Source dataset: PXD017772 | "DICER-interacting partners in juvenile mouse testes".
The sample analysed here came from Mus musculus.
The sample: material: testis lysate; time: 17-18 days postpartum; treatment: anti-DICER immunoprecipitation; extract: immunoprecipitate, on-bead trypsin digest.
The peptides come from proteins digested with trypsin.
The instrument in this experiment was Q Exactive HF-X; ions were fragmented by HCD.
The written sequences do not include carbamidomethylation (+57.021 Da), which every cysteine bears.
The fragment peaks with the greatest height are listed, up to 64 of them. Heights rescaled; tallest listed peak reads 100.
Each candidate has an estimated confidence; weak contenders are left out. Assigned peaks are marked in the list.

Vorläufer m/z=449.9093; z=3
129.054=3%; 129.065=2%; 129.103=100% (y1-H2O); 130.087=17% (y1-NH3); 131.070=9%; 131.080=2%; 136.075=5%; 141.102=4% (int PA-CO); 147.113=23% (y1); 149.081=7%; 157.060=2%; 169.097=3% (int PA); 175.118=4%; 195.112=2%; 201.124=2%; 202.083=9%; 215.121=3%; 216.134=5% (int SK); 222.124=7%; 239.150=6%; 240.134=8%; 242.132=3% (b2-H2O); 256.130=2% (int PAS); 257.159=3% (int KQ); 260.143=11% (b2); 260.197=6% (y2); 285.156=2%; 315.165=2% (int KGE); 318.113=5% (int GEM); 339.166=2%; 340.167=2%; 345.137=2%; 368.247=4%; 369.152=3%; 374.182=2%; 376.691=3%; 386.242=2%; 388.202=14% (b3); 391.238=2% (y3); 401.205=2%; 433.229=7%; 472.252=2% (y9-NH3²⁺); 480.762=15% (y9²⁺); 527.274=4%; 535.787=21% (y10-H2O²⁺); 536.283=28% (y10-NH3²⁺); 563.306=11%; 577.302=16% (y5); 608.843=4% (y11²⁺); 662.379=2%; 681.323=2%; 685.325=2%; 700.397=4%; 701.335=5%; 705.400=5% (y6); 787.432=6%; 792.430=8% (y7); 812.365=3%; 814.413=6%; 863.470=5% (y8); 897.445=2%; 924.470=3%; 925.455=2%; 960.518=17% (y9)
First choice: MKQPASKGEMLK
ID confidence: almost certain
Monoisotopic mass: 1346.7050 Da | Error: +0.8 ppm | Share of listed intensity explained: 68% | Bonds covered: 10 of 11 | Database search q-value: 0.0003 | From protein: Melanoma-associated antigen B4 (Mageb4, A2A9R3) | Protein positions: 128-139